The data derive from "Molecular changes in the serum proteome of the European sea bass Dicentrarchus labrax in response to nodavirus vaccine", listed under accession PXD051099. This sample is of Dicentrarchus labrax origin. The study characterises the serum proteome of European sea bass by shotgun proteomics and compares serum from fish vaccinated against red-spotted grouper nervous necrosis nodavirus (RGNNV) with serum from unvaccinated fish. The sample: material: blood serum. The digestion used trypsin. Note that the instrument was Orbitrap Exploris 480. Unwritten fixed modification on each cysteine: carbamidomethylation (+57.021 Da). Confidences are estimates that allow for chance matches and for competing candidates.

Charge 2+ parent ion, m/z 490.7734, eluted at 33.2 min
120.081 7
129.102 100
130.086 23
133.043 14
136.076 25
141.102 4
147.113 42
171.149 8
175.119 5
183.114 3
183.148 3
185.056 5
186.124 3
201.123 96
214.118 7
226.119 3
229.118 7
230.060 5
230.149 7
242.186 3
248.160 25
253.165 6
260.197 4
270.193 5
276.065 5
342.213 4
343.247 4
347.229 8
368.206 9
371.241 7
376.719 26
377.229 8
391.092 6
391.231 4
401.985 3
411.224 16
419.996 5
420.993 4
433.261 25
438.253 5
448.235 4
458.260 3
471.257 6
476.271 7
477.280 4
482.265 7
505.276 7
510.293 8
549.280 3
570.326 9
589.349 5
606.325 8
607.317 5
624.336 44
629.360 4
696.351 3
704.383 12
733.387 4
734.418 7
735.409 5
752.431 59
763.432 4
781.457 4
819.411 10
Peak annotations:
mz,ion
147.113,y1
248.160,y2
411.224,y3
510.293,y4
624.336,y5
752.431,y6
376.719,y6^2
433.261,y7^2
229.118,b2
471.257,b4
570.326,b5
733.387,b6
129.102,y1-18
130.086,y1-17
230.149,y2-18
606.325,y5-18
734.418,y6-18
735.409,y6-17
368.206,y6-17^2
201.123,a2
482.265,parent-17^2
186.124,int. NV-28
214.118,int. NV
242.186,int. IK
342.213,int. KNV
505.276,int. KNVY
136.076,Y immonium
Proposed sequence: DIKNVYTK
Match probability: 0.99
Elemental formula: C44H73N11O14; Explained intensity: 75%; Bond coverage: 7 of 7; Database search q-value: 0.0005; Termini: one end was not made by the enzyme; Residues whose order the peaks leave open: none